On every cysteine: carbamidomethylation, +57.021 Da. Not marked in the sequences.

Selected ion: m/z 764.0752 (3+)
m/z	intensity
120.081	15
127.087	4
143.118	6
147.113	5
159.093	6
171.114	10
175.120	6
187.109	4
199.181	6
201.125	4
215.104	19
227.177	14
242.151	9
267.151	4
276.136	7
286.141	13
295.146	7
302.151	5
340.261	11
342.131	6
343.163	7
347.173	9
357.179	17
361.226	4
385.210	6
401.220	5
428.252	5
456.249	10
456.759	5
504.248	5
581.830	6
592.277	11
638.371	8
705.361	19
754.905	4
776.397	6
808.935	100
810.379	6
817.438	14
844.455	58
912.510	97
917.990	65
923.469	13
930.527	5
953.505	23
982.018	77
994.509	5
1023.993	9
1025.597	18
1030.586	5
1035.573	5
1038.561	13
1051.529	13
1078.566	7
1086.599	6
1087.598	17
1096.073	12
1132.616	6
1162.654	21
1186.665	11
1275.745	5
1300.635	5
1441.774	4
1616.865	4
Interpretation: VDIGAFAPEDIHIPQIYVHR
Confidence in the match: almost certain, 99%
PTMs: none
Theoretical neutral mass: 2289.1906 Da
Error: +5.7 ppm
Protein: Succinyl-CoA:3-ketoacid coenzyme A transferase 1, mitochondrial (OXCT1, P55809)
Position in protein: 249-268
Precursor neutral mass: 2289.204 Da
Peak assignments: immonium F 120.08 | int(IG-CO) 143.12 | int(IG) 171.11 | y1 175.12 | a2 187.11 | b2 215.10 | int(QI) 242.15 | int(GAF) 276.14 | int(DIG) 286.14 | int(PED) 342.13 | int(GAFA) 347.17 | int(DIGA) 357.18 | b4 385.21 | a5 428.25 | b5 456.25 | y7^2+ 456.76 | y9^2+ 581.83 | int(PEDIH) 592.28 | y10^2+ 638.37 | int(PEDIHI) 705.36 | y13^2+ 808.94 | y14^2+ 844.46 | y7 912.51 | y15^2+ 917.99 | y16^2+ 953.51 | y17^2+ 982.02 | y8 1025.60 | y18^2+ 1038.56 | y19^2+ 1096.07 | y9 1162.65 | y10 1275.75 | y13 1616.87

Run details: Sample from Homo sapiens. Conditions of this sample: clinical group: histologically normal; time: adult; material: heart; extract: basic reversed-phase peptide fractionation; method: basic reversed-phase fractionation, LTQ Orbitrap Velos; fraction: 17. Fragment ions were generated by HCD.